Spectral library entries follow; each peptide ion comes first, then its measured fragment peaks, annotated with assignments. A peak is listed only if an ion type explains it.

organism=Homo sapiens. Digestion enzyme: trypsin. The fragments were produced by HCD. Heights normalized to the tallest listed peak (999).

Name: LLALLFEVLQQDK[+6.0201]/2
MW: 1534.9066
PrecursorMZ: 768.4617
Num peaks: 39
120.081 37 imm F
135.122 22 y1-H2O+
153.133 54 y1+
157.134 87 internal-LA-CO
185.128 153 internal-LA
199.180 573 a2+
227.175 752 b2+
233.165 21 internal-LF-CO
242.150 42 internal-LQ
261.160 62 internal-LF
268.160 39 y2+
277.118 41 internal-FE
298.213 999 b3+
370.211 22 internal-LQQ
372.155 30 internal-QQD
376.189 61 internal-FEV
378.206 51 y3-H2O+
379.191 57 y3-NH3+
383.301 127 a4+
390.203 39 internal-LFE
396.218 117 y3+
411.297 312 b4+
445.284 52 internal-ALLF
485.239 22 internal-LQQD
489.275 58 internal-LFEV
496.384 51 a5+
503.290 26 internal-LLFE
506.268 70 y4-H2O+
507.251 134 y4-NH3+
524.277 198 y4+
524.386 34 b5+
620.336 25 y5-NH3+
637.361 238 y5+
736.430 174 y6+
865.474 270 y7+
1012.540 688 y8+
1125.623 465 y9+
1238.708 157 y10+
1309.744 257 y11+
Est. probability: 99%